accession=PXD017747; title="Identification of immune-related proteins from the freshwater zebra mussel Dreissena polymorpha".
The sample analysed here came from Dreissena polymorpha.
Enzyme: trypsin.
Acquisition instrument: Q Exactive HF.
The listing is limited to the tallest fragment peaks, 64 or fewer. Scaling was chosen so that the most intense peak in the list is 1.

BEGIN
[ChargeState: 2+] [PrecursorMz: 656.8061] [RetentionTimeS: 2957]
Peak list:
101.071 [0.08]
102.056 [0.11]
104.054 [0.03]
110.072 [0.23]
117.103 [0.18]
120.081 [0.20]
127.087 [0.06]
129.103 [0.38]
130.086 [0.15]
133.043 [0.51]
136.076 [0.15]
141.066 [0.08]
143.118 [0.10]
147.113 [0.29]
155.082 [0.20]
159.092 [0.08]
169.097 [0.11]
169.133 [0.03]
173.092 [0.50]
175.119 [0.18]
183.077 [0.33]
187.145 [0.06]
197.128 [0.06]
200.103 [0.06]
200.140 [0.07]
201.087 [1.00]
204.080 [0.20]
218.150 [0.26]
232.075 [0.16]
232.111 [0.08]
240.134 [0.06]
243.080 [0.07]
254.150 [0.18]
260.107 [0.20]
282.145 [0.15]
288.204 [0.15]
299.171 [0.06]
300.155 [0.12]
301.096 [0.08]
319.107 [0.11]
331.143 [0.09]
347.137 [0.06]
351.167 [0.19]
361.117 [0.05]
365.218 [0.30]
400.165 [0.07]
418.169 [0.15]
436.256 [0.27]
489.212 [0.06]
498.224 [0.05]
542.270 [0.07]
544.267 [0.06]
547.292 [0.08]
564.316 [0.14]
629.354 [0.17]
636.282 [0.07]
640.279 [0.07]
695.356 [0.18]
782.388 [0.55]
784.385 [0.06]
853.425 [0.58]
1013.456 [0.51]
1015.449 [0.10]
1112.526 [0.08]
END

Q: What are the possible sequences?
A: EAVC(+57.02)ASMQAFAK - 99%

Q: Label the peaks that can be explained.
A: 101.071 imm(Q); 102.056 a1; 104.054 imm(M); 120.081 imm(F); 129.103 y1-H2O; 130.086 y1-NH3; 133.043 imm(C(cam)); 147.113 y1; 173.092 a2; 183.077 b2-H2O; 200.103 QA internal; 200.140 y2-H2O; 201.087 b2; 204.080 C(+57.02)A-CO internal; 218.150 y2; 232.075 C(+57.02)A internal; 232.111 VC(+57.02)-CO internal; 260.107 VC(+57.02) internal; 282.145 b3-H2O; 300.155 b3; 301.096 C(+57.02)AS-H2O internal; 319.107 C(+57.02)AS internal; 331.143 AVC(+57.02) internal; 347.137 SMQ internal; 365.218 y3; 436.256 y4; 498.224 y9-H2O 2+; 547.292 y5-NH3; 564.316 y5; 695.356 y6; 782.388 y7; 853.425 y8; 1013.456 y9; 1112.526 y10

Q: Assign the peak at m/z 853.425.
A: m/z 853.425 represents y8, namely the last 8 residues (ASMQAFAK), charge 1+.

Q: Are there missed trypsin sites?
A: Zero missed sites.